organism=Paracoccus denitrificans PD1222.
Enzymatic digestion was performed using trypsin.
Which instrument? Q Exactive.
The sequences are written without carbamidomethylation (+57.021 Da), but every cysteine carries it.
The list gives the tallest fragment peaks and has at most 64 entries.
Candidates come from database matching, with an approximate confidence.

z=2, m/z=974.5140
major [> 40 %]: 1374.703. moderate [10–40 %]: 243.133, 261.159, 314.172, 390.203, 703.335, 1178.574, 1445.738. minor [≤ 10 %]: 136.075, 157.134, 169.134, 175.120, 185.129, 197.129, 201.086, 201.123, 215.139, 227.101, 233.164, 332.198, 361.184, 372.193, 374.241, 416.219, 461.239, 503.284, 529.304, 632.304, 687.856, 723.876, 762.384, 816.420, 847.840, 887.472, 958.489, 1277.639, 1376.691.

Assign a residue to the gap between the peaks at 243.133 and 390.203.
The two peaks differ by 147.070; this matches phenylalanine (F), residue mass 147.068.

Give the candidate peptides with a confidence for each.
ELFLAPVGYAALAEAAADR
Chance of being right: 0.99

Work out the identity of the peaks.
175.120 y1, 361.184 y3, 632.304 y6, 703.335 y7, 816.420 y8, 887.472 y9, 958.489 y10, 1178.574 y12, 1277.639 y13, 1374.703 y14, 687.856 y14^2, 1445.738 y15, 243.133 b2, 390.203 b3, 503.284 b4, 372.193 b3-H2O, 215.139 a2, 157.134 int. LA-CO, 169.134 int. PV-CO, 185.129 int. LA, 197.129 int. PV, 201.086 int. AE, 233.164 int. LF-CO, 261.159 int. LF, 314.172 int. LAE, 332.198 int. FLA, 374.241 int. LFL, 136.075 immonium Y

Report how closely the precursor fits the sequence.
Calculated m/z: 974.5124; error: +1.7 ppm.

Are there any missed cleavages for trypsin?
It has none.

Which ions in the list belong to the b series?
b2, b3 and b4.

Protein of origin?
SGNH hydrolase-type esterase domain-containing protein (Pden_3602, A1B825), residues 49 to 67.